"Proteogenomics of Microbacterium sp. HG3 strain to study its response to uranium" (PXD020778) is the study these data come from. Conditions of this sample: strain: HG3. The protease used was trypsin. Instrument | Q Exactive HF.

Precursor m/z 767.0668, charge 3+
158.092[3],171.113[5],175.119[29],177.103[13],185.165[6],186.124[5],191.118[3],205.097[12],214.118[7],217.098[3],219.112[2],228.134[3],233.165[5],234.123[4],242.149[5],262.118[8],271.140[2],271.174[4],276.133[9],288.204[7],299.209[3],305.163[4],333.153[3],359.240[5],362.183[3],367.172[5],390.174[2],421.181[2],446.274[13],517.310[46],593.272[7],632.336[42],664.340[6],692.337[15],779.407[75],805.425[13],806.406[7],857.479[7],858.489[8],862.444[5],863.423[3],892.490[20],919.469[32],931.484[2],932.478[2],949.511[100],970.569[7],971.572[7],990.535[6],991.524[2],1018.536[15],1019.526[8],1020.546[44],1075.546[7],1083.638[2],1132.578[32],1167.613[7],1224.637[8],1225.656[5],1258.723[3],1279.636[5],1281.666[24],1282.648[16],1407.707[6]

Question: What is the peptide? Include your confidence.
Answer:
  ATHGPEVLGGVGGFAGLFDASALR (firm)

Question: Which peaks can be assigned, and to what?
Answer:
ion	m/z
y1-NH3	158.09
int(LG)	171.11
y1	175.12
int(GF-CO)	177.10
int(FA-CO)	191.12
int(GF)	205.10
int(GGV)	214.12
int(FA)	219.11
int(LGG)	228.13
int(AGL)	242.15
int(GGF)	262.12
int(GGVG)	271.14
y2-NH3	271.17
int(GFA)	276.13
y2	288.20
y3	359.24
b4	367.17
int(HGPE)	421.18
y4	446.27
y5	517.31
b6	593.27
y6	632.34
a7	664.34
b7	692.34
y7	779.41
b8	805.43
b9	862.44
y8	892.49
b10	919.47
y9-NH3	932.48
y9	949.51
a11	990.54
b11	1018.54
y10	1020.55
b12	1075.55
b13	1132.58
y11	1167.61
y12	1224.64
b14	1279.64
y13	1281.67
b16	1407.71

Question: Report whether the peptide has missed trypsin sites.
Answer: No site was missed.

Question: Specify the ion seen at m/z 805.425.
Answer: What appears at m/z 805.425 is b8, namely the first 8 residues (ATHGPEVL), charge 1+.